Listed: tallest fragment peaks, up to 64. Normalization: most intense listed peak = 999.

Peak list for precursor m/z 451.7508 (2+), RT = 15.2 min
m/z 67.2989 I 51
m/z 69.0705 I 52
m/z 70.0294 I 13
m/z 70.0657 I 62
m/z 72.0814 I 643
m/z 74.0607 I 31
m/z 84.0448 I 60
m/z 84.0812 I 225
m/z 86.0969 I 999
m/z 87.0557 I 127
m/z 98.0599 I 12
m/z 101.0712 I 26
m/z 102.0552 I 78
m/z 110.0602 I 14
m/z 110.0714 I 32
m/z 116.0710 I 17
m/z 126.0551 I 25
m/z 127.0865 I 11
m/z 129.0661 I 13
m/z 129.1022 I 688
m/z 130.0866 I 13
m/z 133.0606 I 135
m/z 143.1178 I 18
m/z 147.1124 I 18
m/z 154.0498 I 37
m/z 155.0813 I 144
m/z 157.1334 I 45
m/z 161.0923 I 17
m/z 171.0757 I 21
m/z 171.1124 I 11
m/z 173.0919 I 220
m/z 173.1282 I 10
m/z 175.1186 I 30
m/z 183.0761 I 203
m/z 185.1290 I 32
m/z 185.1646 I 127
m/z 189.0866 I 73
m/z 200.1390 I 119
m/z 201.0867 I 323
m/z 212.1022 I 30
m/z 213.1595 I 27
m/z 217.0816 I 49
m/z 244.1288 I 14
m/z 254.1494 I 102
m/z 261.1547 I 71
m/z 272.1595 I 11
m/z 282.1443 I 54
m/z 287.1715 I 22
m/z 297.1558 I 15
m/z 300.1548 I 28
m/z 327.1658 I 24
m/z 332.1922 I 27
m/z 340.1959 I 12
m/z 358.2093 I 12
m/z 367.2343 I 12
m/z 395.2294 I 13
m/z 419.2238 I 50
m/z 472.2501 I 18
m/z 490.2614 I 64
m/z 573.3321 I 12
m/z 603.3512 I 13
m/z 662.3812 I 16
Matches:
1) EAVIASAKN (0.99)
Molecular formula: C38H67N11O14
Backbone bonds with an ion: 7 of 8
From protein: Ketol-acid reductoisomerase (NADP(+)) (ilvC, A0A0B6AX74)
Location: 333-341
Organism: Priestia megaterium
Precursor neutral mass: 901.487 Da
Order not fixed by the main ion series: E1-A2
Matched peaks: {"133.0606": "y(1)", "261.1547": "y(2)", "332.1922": "y(3)", "419.2238": "y(4)", "490.2614": "y(5)", "603.3512": "y(6)", "201.0867": "b(2)", "300.1548": "b(3)", "244.1288": "y(2)-NH3", "472.2501": "y(5)-H2O", "183.0761": "b(2)-H2O", "282.1443": "b(3)-H2O", "395.2294": "b(4)-H2O", "102.0552": "a(1)", "173.0919": "a(2)", "272.1595": "a(3)", "143.1178": "int AV-CO", "157.1334": "int IA-CO", "171.1124": "int AV", "185.1290": "int IA", "185.1646": "int VI-CO", "200.1390": "int AK", "213.1595": "int VI", "287.1715": "int SAK", "358.2093": "int ASAK", "72.0814": "V immonium", "84.0448": "E-H2O immonium", "84.0812": "K-NH3 immonium", "86.0969": "L/I immonium", "87.0557": "N immonium"}

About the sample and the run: Sample species: Priestia megaterium NBRC 15308 = ATCC 14581. Sample details: strain: NBRC 15308 (ATCC 14581). The proteins had been digested by trypsin. MS instrument: Q Exactive.